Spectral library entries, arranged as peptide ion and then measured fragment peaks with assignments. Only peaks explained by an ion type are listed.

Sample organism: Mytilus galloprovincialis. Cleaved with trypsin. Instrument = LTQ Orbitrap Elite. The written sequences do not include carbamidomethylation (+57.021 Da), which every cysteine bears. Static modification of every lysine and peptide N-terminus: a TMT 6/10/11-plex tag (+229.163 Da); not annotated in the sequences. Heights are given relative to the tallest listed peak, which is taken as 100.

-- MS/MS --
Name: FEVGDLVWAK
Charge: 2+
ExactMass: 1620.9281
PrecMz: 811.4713
ProductMz	relative abundance	Annotation
159.092	10	imm(W)
230.170	65	tag ion
286.140	2	int. EVG
349.243	16	a1+
376.275	16	y1+
377.239	16	b1+
385.208	3	int. VGDL
401.166	4	int. EVGD
447.313	21	y2+
478.286	14	a2+
506.281	35	b2+
577.355	5	a3+
605.349	10	b3+
633.391	31	y3+
662.377	3	b4+
732.463	10	y4+
777.398	100	b5+
845.542	14	y5+
890.481	52	b6+
961.555	8	a7+
989.550	39	b7+
1017.592	18	y7+
1116.653	6	y8+
1245.695	5	y9+
1246.676	8	b9+
Estimated confidence: 99%

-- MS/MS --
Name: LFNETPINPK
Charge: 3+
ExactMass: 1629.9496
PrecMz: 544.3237
ProductMz	relative abundance	Annotation
102.055	10	imm(E)
120.081	9	imm(F)
183.149	24	int. PI-CO
211.144	8	int. PI
230.170	35	tag ion
315.259	9	a1+
325.186	10	int. PIN
343.254	32	b1+
376.275	36	y1+
462.326	7	a2+
473.328	100	y2+
490.323	32	b2+
569.358	3	y3-H2O+
570.343	4	y3-NH3+
576.370	7	a3+
587.370	46	y3+
604.365	65	b3+
700.450	5	y4+
705.413	34	a4+
733.407	81	b4+
797.505	7	y5+
806.459	20	a5+
816.443	30	b5-H2O+
834.454	40	b5+
Estimated confidence: 99%

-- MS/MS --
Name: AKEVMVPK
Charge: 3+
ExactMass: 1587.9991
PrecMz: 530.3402
ProductMz	relative abundance	Annotation
230.170	100	tag ion
273.212	4	a1+
301.207	4	b1+
376.276	37	y1+
443.790	4	b4++
473.328	70	y2+
572.396	6	y3+
703.438	14	y4+
759.512	11	a3+
787.508	22	b3+
802.504	3	y5+
858.583	4	a4+
886.578	18	b4+
931.556	7	y6+
1017.614	42	b5+
Estimated confidence: 99%